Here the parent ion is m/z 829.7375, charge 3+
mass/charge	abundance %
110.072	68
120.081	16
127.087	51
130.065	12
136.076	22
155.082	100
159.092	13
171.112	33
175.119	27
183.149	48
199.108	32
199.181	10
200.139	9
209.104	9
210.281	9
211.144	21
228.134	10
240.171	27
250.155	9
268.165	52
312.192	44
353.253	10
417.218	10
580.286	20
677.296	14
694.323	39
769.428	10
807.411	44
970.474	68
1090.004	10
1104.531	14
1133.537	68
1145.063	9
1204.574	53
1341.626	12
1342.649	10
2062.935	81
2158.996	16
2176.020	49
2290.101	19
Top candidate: TPILGLDVWEHAYYLNYQNR + a sodium ion in place of a proton (+21.982 Da) (site open) (prob. 90%)
Organism: Bacillus subtilis
Precursor neutral mass: 2486.191 Da
Interpreted peaks: 175.119 = y1, 417.218 = y3, 580.286 = y4, 694.323 = y5, 807.411 = y6, 970.474 = y7, 1133.537 = y8, 1204.574 = y9, 1341.626 = y10, 2062.935 = y16, 2176.020 = y17, 1145.063 = y18++, 199.108 = b2, 312.192 = b3, 677.296 = y5-NH3, 2158.996 = y17-NH3, 171.112 = a2, 183.149 = int(PI-CO), 200.139 = int(LN-CO), 209.104 = int(HA), 211.144 = int(PI), 228.134 = int(LN), 110.072 = imm. H, 136.076 = imm. Y, 159.092 = imm. W

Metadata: organism=Bacillus subtilis subsp. subtilis str. 168. Sample details: strain: 168. Digestion: trypsin. The data come from Q Exactive.